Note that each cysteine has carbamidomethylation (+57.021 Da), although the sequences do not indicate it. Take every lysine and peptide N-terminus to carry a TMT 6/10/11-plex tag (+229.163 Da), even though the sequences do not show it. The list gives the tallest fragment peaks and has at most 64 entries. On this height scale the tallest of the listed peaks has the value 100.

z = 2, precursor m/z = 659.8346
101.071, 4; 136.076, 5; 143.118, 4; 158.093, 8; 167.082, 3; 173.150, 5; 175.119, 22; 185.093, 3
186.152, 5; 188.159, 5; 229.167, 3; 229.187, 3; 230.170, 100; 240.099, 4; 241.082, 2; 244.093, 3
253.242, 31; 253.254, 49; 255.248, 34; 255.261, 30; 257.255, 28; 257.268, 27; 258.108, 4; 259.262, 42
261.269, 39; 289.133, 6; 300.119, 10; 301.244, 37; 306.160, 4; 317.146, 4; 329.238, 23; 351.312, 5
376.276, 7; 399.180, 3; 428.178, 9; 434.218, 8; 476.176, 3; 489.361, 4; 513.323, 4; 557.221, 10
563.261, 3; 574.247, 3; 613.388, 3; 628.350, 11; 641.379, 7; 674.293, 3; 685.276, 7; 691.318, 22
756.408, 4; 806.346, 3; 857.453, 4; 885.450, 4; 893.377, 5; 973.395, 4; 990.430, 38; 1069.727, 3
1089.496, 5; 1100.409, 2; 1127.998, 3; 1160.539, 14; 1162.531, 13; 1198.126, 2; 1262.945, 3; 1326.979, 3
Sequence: VPSDQEQMR (0.99)
Elemental formula: C51[13C]4H92N15[15N]O19S; Backbone bonds with an ion: 8 of 8; Protein match: Upf1 domain-containing protein (MGAL_10B036587, A0A8B6EBF9); Measured neutral mass: 1317.655 Da
Labelled peaks:
101.071, 4 [imm Q]; 136.076, 5 [?]; 143.118, 4 [?]; 158.093, 8 [y1-NH3]; 167.082, 3 [?]; 173.150, 5 [?]; 175.119, 22 [y1]; 185.093, 3 [?]
186.152, 5 [?]; 188.159, 5 [?]; 229.167, 3 [?]; 229.187, 3 [?]; 230.170, 100 [cleaved tag]; 240.099, 4 [?]; 241.082, 2 [?]; 244.093, 3 [?]
253.242, 31 [?]; 253.254, 49 [?]; 255.248, 34 [?]; 255.261, 30 [?]; 257.255, 28 [?]; 257.268, 27 [?]; 258.108, 4 [?]; 259.262, 42 [?]
261.269, 39 [?]; 289.133, 6 [y2-NH3]; 300.119, 10 [int. PSD]; 301.244, 37 [a1]; 306.160, 4 [y2]; 317.146, 4 [?]; 329.238, 23 [b1]; 351.312, 5 [?]
376.276, 7 [?]; 399.180, 3 [?]; 428.178, 9 [int. PSDQ]; 434.218, 8 [y3]; 476.176, 3 [?]; 489.361, 4 [?]; 513.323, 4 [b3]; 557.221, 10 [int. PSDQE]
563.261, 3 [y4]; 574.247, 3 [?]; 613.388, 3 [?]; 628.350, 11 [b4]; 641.379, 7 [?]; 674.293, 3 [y5-NH3]; 685.276, 7 [int. PSDQEQ]; 691.318, 22 [y5]
756.408, 4 [b5]; 806.346, 3 [y6]; 857.453, 4 [a6]; 885.450, 4 [b6]; 893.377, 5 [y7]; 973.395, 4 [y8-NH3]; 990.430, 38 [y8]; 1069.727, 3 [?]
1089.496, 5 [?]; 1100.409, 2 [?]; 1127.998, 3 [?]; 1160.539, 14 [?]; 1162.531, 13 [?]; 1198.126, 2 [?]; 1262.945, 3 [?]; 1326.979, 3 [?]

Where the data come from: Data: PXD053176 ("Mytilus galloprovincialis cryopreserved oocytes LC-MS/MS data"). The sample was taken from Mytilus galloprovincialis. Sample conditions: material: oocytes; multiplexed conditions: seawater control, DMSO 1.5 M, ethylene glycol 1.5 M, each cryoprotectant with flash freezing or monitored slow freezing; fraction: 2. Peptides were generated by digestion with trypsin. Analysis was carried out on LTQ Orbitrap Elite.